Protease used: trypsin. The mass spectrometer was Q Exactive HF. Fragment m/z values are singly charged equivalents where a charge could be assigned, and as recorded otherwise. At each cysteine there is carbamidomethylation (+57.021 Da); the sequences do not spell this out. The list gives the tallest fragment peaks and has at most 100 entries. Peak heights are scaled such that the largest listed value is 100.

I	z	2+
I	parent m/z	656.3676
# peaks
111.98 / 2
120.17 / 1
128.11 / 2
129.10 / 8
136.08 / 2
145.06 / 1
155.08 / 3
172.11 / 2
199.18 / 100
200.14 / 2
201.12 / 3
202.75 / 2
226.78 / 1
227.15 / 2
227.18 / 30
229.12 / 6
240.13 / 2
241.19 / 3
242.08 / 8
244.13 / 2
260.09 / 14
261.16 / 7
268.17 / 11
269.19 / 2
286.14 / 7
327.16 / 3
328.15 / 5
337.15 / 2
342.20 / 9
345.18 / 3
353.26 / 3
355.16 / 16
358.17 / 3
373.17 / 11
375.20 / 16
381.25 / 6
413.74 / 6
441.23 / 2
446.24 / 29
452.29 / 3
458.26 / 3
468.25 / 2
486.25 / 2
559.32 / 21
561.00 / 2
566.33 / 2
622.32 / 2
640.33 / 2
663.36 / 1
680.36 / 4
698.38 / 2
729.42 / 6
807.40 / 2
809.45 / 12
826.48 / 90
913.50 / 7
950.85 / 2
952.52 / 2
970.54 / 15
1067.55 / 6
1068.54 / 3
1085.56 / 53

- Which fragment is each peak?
    261.16 y2+
  375.20 y3+
  446.24 y4+
  559.32 y5+
  729.42 y7+
  826.48 y8+
  413.74 y8++
  913.50 y9+
  970.54 y10+
  1085.56 y11+
  227.18 b2+
  342.20 b3+
  486.25 b5+
  640.33 b7+
  129.10 y1-H2O+
  244.13 y2-NH3+
  358.17 y3-NH3+
  809.45 y8-NH3+
  952.52 y10-H2O+
  1067.55 y11-H2O+
  1068.54 y11-NH3+
  468.25 b5-H2O+
  622.32 b7-H2O+
  199.18 a2+
  458.26 a5+
  145.06 GS internal
  155.08 PG internal
  201.12 LD-CO internal
  229.12 LD internal
  242.08 DGS-H2O internal
  260.09 DGS internal
  268.17 PGL internal
  286.14 LDG internal
  373.17 LDGS internal
  381.25 PGLL internal
  452.29 PGLLA internal
  566.33 PGLLAN internal

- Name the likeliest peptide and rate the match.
  LLDGSPGLLANNK
Conf.: high, 99%

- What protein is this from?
  Indoleamine 2,3-dioxygenase family protein (BJF96_g7227, A0AA45AKA3), residues 62 to 74; the same sequence is also encoded elsewhere (other genes: 1).

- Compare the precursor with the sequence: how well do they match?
  The calculated value is m/z 656.3670, and the resulting error is +0.9 ppm.

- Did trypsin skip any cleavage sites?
  No missed cleavages.